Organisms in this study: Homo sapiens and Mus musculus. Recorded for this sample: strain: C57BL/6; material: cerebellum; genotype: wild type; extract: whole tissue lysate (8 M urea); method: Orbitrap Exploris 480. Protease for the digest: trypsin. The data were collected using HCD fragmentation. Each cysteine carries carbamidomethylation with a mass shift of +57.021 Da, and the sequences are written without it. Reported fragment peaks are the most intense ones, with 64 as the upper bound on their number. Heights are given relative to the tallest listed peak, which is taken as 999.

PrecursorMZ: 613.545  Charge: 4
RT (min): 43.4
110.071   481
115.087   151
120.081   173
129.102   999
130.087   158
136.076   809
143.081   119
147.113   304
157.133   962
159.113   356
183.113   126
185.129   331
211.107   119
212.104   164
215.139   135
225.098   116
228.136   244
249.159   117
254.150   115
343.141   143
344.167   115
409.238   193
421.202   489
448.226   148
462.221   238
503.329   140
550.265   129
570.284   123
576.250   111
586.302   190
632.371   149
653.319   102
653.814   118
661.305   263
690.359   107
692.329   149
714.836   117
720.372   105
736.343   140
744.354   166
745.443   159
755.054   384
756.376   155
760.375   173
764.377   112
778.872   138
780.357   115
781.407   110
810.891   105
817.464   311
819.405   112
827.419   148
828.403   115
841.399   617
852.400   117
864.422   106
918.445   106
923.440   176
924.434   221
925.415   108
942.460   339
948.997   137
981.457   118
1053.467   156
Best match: LNQALSHMEEYNEM[Oxidation]LETVRK (prob. 85%)
PTMs: oxidation on M14; Calculated mass: 2450.1570 Da; Share of listed intensity explained: 30%; Bond coverage: 7 of 19; Source protein: Nesprin-1 (Syne1, Q6ZWR6); Protein positions: 5520-5539; Observed mass: 2450.151 Da; Order not shown by the fragments: L1-N2, Q3-M8, E9-E13, T17-R19
Annotated peaks: 110.07 is imm. H; 129.10 is y1-H2O; 130.09 is y1-NH3; 136.08 is imm. Y; 147.11 is y1; 211.11 is b2-NH3; 228.14 is b2; 249.16 is y6+++; 448.23 is b8++; 503.33 is y4; 632.37 is y5; 745.44 is y6; 778.87 is y12++; 780.36 is b13++